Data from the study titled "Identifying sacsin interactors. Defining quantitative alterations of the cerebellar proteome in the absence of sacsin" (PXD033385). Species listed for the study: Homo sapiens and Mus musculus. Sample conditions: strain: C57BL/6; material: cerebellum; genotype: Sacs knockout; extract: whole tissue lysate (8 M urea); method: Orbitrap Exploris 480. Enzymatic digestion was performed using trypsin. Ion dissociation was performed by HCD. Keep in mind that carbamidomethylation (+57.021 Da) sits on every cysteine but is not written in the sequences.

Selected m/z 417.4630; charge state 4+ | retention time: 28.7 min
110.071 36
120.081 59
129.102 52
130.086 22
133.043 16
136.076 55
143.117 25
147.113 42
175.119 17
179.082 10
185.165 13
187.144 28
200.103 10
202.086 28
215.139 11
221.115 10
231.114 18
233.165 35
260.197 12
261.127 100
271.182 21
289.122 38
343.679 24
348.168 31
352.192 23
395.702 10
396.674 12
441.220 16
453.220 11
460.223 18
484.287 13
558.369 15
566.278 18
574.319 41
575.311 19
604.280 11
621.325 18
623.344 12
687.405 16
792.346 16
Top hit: KGIEGTYQE(-18.01)LCMKK (speculative); or MLKPTESMKNSCLK (speculative); or KGIEGT(-18.01)YQELCMKK (speculative)
Assignments, assuming the first:
147.113: y1
566.278: y4
395.702: y6²⁺
129.102: y1-H2O
130.086: y1-NH3
133.043: imm C(cam)
136.076: imm Y